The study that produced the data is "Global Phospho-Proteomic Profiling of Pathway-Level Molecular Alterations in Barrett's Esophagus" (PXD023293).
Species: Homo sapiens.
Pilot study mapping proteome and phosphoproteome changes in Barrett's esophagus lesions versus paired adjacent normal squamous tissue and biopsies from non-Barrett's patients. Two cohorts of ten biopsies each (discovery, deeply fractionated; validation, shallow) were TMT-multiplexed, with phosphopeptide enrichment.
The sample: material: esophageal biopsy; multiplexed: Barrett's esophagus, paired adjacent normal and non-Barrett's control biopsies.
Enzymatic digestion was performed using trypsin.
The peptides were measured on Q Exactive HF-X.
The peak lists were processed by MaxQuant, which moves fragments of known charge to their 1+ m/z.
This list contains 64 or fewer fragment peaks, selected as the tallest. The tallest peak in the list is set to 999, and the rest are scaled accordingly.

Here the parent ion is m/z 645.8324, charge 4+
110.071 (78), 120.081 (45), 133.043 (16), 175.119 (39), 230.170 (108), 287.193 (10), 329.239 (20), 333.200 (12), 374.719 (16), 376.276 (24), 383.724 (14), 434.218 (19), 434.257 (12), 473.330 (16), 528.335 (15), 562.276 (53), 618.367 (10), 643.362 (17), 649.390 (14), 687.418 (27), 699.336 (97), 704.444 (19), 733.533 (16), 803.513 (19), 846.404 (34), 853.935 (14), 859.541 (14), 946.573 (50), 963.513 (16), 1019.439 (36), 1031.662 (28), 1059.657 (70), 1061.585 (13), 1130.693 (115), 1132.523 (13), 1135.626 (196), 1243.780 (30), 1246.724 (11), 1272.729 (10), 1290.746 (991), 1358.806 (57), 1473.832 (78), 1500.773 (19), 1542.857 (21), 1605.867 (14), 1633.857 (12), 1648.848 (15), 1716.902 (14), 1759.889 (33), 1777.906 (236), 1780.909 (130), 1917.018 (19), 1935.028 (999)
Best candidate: (tmt)-SGK(tmt)QSIAIDDC(cam)TFHQC(cam)VR (99%)
Modified residues: a TMT 6/10/11-plex tag on the N-terminus, a TMT 6/10/11-plex tag on K3, carbamidomethylation on C11 and carbamidomethylation on C16; Mass error: +0.6 ppm; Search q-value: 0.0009; Protein: AP-2 complex subunit mu (AP2M1, Q96CW1); Protein positions: 236-253; Organism: Homo sapiens; Neutral mass: 2579.300 Da; Order not fixed by the main ion series: S1-Q4, C16-V17
Peak annotations:
110.071 78 Imm-H
120.081 45 Imm-F
133.043 16 Imm-C(cam)
175.119 39 y1
230.170 108 cleaved tag
287.193 10 ?
329.239 20 ?
333.200 12 ?
374.719 16 ?
376.276 24 ?
383.724 14 ?
434.218 19 y3
434.257 12 ?
473.330 16 ?
528.335 15 ?
562.276 53 y4
618.367 10 ?
643.362 17 ?
649.390 14 ?
687.418 27 ?
699.336 97 y5
704.444 19 ?
733.533 16 ?
803.513 19 ?
846.404 34 y6
853.935 14 ?
859.541 14 b4
946.573 50 b5
963.513 16 ?
1019.439 36 ?
1031.662 28 a6
1059.657 70 b6
1061.585 13 ?
1130.693 115 b7
1132.523 13 ?
1135.626 196 ?
1243.780 30 b8
1246.724 11 ?
1272.729 10 ?
1290.746 991 ?
1358.806 57 b9
1473.832 78 b10
1500.773 19 ?
1542.857 21 ?
1605.867 14 a11
1633.857 12 b11
1648.848 15 ?
1716.902 14 b12-H2O
1759.889 33 ?
1777.906 236 ?
1780.909 130 ?
1917.018 19 ?
1935.028 999 ?